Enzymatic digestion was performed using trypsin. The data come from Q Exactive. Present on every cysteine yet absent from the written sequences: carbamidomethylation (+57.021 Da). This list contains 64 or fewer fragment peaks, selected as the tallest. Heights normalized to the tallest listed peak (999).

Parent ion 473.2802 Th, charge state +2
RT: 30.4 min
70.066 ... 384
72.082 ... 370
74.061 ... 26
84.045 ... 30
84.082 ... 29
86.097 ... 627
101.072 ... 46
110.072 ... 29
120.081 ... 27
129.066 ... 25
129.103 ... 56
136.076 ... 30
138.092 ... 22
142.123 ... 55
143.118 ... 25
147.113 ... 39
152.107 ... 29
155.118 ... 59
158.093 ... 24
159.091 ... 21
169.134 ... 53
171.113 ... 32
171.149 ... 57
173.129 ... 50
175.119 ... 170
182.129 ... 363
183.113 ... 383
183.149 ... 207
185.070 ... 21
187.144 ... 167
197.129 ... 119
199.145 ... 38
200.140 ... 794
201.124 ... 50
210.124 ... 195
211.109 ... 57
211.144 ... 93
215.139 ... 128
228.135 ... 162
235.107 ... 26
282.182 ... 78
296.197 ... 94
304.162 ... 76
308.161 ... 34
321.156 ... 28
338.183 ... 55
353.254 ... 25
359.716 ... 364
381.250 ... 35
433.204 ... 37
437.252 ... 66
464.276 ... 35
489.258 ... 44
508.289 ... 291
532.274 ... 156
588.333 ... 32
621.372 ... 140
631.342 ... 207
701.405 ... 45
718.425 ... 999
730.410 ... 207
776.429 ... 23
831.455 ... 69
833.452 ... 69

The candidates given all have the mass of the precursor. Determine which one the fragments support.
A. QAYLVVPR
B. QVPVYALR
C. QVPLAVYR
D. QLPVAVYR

Best fit: C
b and y ions matched: 1 for A, 5 for B, 8 for C and 4 for D.

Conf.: 0.99
Marked peaks:
- imm. P, 70.066
- imm. V, 72.082
- imm. Q-NH3, 84.045
- imm. L/I, 86.097
- a1, 101.072
- imm. Y, 136.076
- internal AV-CO, 143.118
- y1-NH3, 158.093
- internal VP-CO, 169.134
- internal AV, 171.113
- y1, 175.119
- internal PL-CO, 183.149
- internal VP, 197.129
- a2, 200.140
- b2-H2O, 210.124
- b2-NH3, 211.109
- internal PL, 211.144
- b2, 228.135
- internal PLA, 282.182
- b3-NH3, 308.161
- y2-NH3, 321.156
- y2, 338.183
- y6 2+, 359.716
- internal VPLA, 381.250
- y3, 437.252
- precursor-H2O 2+, 464.276
- y4, 508.289
- y5, 621.372
- y6-NH3, 701.405
- y6, 718.425
Likely co-fragmented peptide: LTVVVEER/2 at m/z 472.77, with b2 215.139, y2 304.162, y3 433.204, y4 532.274, y5 631.342, y6 730.410, y7 831.455